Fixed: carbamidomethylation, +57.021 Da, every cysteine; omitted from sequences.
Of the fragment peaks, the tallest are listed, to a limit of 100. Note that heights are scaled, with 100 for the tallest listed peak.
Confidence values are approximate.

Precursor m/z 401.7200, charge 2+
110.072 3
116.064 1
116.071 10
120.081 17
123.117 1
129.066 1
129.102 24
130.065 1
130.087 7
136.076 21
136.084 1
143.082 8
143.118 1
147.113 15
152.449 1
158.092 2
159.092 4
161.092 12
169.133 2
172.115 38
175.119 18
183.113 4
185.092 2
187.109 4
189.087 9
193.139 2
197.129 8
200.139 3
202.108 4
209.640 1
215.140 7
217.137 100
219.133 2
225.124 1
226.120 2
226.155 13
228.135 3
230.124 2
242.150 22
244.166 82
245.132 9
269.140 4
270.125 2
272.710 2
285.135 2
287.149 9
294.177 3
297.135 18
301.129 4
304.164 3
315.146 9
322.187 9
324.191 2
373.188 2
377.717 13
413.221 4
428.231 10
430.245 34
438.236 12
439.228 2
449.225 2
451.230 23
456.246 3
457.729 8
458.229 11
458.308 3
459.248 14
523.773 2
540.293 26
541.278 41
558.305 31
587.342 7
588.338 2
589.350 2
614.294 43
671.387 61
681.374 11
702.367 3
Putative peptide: MLQWPK
Conf.: 90%
Other contenders: none close
Molecular formula: C38H59N9O8S | Precursor mass error: +5.9 ppm | Intensity explained: 56% | Bond coverage: 5 of 5 | From protein: NEDD8-activating enzyme E1 catalytic subunit (UBA3, Q8TBC4) | Neutral mass: 801.425 Da
Ions assigned: 129.102 is y1-H2O, 130.087 is y1-NH3, 147.113 is y1, 159.092 is immonium W, 217.137 is a2, 226.155 is y2-H2O, 242.150 is int LQ, 244.166 is y2, 245.132 is b2, 287.149 is int QW-CO, 315.146 is int QW, 373.188 is b3, 413.221 is y3-NH3, 428.231 is int LQW, 430.245 is y3, 540.293 is y4-H2O, 541.278 is y4-NH3, 558.305 is y4, 671.387 is y5

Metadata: The biological material was derived from Homo sapiens. The protease used was trypsin. Note that fragmentation was by HCD.